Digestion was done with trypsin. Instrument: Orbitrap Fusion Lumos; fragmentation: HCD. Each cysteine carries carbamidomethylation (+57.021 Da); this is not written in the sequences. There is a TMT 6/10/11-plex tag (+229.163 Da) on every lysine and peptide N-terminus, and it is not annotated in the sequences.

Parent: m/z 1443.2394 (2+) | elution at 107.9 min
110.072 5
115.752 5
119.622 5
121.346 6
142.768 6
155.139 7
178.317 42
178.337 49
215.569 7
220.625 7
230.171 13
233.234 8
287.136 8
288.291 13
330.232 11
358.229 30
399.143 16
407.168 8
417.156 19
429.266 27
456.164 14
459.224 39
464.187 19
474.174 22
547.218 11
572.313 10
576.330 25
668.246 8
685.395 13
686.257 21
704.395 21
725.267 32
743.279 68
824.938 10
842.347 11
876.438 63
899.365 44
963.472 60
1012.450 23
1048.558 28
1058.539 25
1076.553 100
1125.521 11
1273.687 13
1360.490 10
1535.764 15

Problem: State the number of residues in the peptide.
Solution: The peptide is 25 residues long.

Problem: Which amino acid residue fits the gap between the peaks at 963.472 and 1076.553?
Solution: Taking the difference yields 113.081, in agreement with leucine or isoleucine (L/I), residue mass 113.084.

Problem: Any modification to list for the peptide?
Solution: No, nothing to report.

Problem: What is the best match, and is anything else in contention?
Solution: {"QAFQGDSIPVFDLLILGVGPDGHTC": 0.99}

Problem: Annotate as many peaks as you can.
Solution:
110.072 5 H immonium
115.752 5 n/a
119.622 5 n/a
121.346 6 n/a
142.768 6 n/a
155.139 7 n/a
178.317 42 n/a
178.337 49 n/a
215.569 7 n/a
220.625 7 n/a
230.171 13 whole tag
233.234 8 n/a
287.136 8 n/a
288.291 13 n/a
330.232 11 a1
358.229 30 b1
399.143 16 y3-H2O
407.168 8 internal-PDGH
417.156 19 y3
429.266 27 b2
456.164 14 y4-H2O
459.224 39 internal-PVFD
464.187 19 n/a
474.174 22 y4
547.218 11 n/a
572.313 10 n/a
576.330 25 b3
668.246 8 y6-H2O
685.395 13 internal-PVFDLL
686.257 21 y6
704.395 21 b4
725.267 32 y7-H2O
743.279 68 y7
824.938 10 n/a
842.347 11 y8
876.438 63 b6
899.365 44 y9
963.472 60 b7
1012.450 23 y10
1048.558 28 a8
1058.539 25 b8-H2O
1076.553 100 b8
1125.521 11 y11
1273.687 13 n/a
1360.490 10 n/a
1535.764 15 n/a